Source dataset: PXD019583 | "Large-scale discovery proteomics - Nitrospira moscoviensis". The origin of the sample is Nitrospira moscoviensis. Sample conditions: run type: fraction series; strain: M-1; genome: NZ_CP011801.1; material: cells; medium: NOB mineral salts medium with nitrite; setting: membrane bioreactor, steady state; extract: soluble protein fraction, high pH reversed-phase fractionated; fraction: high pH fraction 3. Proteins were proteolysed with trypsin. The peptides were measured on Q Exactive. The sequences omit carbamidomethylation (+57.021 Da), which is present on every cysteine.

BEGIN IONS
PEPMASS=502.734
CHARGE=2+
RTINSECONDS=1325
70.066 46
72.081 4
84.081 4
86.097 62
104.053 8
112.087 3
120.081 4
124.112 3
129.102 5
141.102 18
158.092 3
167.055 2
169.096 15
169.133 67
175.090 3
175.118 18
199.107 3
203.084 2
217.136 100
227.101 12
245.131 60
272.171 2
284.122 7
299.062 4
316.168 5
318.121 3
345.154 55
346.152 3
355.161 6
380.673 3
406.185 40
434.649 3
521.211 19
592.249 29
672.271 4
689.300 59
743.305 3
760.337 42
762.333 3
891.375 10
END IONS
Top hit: IMAPADACR - 99%
Matched intensity: 84%; Source protein: Isocitrate dehydrogenase [NADP] (idh, A0A0K2G8E9); Residues whose order the peaks leave open: A7-C8
Fragment annotation: 217.14 -> a2, 86.10 -> Imm-L/I, 245.13 -> b2, 689.30 -> y6, 345.15 -> y6 2+, 70.07 -> Imm-P, 760.34 -> y7, 406.19 -> y3, 592.25 -> y5, 521.21 -> y4, 175.12 -> y1, 141.10 -> internal-AP-CO, 169.10 -> internal-AP, 891.38 -> y8, 104.05 -> Imm-M, 284.12 -> internal-PAD, 355.16 -> internal-APAD, 316.17 -> b3, 672.27 -> y6-NH3, 743.31 -> y7-NH3, 175.09 -> internal-MA-CO, 158.09 -> y1-NH3, 380.67 -> y7 2+, 318.12 -> y2-NH3, 112.09 -> Imm-R-NH3, 203.08 -> internal-MA